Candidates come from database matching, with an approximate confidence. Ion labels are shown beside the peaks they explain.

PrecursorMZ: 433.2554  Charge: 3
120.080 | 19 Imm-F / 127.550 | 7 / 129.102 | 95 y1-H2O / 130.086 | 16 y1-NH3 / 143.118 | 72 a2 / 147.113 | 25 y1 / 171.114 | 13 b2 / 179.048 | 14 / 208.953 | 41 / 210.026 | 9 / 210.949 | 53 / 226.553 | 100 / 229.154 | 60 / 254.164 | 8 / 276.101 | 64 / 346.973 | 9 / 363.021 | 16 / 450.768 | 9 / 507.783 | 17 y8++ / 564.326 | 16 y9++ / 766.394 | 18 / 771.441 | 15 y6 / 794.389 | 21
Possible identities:
- AVLDKYFSVKK, probability 90%
Molecular formula: C62H100N14O16; Bond coverage: 4 of 10; Taxon: Fervidobacterium changbaicum; Order not fixed by the main ion series: A1-V2, D4-K5, Y6-K10

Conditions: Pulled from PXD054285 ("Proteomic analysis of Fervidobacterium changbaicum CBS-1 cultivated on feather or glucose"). Sampled organism(s): Fervidobacterium changbaicum. Recorded for this sample: strain: CBS-1; genome: CP026721. Peptides were generated by digestion with trypsin. The peptides were measured on Orbitrap Exploris 480.